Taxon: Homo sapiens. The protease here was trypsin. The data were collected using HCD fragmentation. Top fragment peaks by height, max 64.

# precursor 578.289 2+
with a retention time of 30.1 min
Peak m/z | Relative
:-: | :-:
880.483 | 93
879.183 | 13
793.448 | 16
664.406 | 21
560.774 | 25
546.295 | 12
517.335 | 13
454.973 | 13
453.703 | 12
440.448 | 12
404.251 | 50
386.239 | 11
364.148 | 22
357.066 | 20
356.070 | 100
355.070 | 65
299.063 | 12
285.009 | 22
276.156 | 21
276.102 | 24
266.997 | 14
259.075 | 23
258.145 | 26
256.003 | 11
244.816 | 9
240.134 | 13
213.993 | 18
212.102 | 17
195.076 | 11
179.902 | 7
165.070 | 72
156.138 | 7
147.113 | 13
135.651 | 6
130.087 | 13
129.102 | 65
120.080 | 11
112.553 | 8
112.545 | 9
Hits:
1. M[Oxidation]QSEFIKEK (confidence 0.99)
Modified residues: oxidation on M1
Molecular formula: C50H82N12O17S
Backbone bonds with an ion: 7 of 8
From protein: Protein kintoun (DNAAF2, Q9NVR5)
Protein positions: 750-758
Protein's organism: Homo sapiens
Stretches of unproven order: M1-Q2
Fragment assignments: 147.113 is y1 +K, 276.156 is y2 +E, 404.251 is y3 +K, 517.335 is y4 +I, 664.406 is y5 +F, 793.448 is y6 +E, 880.483 is y7 +S, 276.102 is b2 +M[Oxidation]Q, 129.102 is y1-H2O, 130.087 is y1-NH3, 258.145 is y2-H2O, 386.239 is y3-H2O, 212.102 is b2-CH4SO, 259.075 is b2-NH3, 546.295 is prec-CH4SO^2, 364.148 is int(SEF), 120.080 is immonium F